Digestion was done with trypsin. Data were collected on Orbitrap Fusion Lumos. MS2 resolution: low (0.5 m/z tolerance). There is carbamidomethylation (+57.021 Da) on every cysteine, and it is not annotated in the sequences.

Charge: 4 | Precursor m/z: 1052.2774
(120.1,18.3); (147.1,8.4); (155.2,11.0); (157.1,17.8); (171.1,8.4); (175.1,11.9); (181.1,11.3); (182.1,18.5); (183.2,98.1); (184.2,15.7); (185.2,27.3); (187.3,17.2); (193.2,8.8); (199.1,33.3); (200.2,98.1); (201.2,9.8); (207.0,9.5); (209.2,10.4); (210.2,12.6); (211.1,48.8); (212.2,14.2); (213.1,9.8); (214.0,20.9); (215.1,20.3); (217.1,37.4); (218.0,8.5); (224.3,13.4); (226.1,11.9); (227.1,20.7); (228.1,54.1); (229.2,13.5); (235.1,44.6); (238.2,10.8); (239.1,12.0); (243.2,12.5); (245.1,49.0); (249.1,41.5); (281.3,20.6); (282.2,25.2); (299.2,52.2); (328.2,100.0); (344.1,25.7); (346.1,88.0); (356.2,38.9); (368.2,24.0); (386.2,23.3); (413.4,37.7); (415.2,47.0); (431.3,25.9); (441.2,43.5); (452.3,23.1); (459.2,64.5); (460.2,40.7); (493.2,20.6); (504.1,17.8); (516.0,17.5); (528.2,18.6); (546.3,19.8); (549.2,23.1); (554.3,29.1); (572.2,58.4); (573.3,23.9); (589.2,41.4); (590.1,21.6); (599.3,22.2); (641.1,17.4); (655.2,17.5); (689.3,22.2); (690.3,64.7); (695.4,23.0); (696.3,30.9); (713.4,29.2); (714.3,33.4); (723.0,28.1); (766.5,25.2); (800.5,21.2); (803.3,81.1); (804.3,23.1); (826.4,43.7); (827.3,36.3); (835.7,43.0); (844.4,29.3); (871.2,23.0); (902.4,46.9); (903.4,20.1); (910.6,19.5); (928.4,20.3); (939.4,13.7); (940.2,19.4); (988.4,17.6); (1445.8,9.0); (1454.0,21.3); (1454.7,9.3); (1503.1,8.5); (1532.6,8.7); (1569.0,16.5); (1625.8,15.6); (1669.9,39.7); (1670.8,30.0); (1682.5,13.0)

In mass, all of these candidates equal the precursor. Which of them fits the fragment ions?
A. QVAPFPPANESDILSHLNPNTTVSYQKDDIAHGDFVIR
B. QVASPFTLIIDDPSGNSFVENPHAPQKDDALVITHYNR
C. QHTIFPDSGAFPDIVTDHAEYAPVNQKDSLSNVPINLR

QVASPFTLIIDDPSGNSFVENPHAPQKDDALVITHYNR (B).

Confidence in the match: 99%
Interpreted peaks:
200.2	a2
803.3	y6
690.3	y5
572.2	y4-NH3
228.1	b2
299.2	b3
902.4	y7
835.7	y14++
589.2	y4
1669.9	y14
714.3	b7-NH3
1670.8	y14 13C
844.4	b8
713.4	b7-H2O
723.0	y12++
368.2	b4-H2O
573.3	y4-NH3 13C
386.2	b4
452.3	y3
804.3	y6 13C
1454.0	y26++
903.4	y7 13C
120.1	imm(F)
157.1	y1-H2O
1569.0	y28++
1625.8	y29++
939.4	y16++ or b9-H2O
210.2	b2-H2O
175.1	y1
1445.8	b27++
1503.1	b28++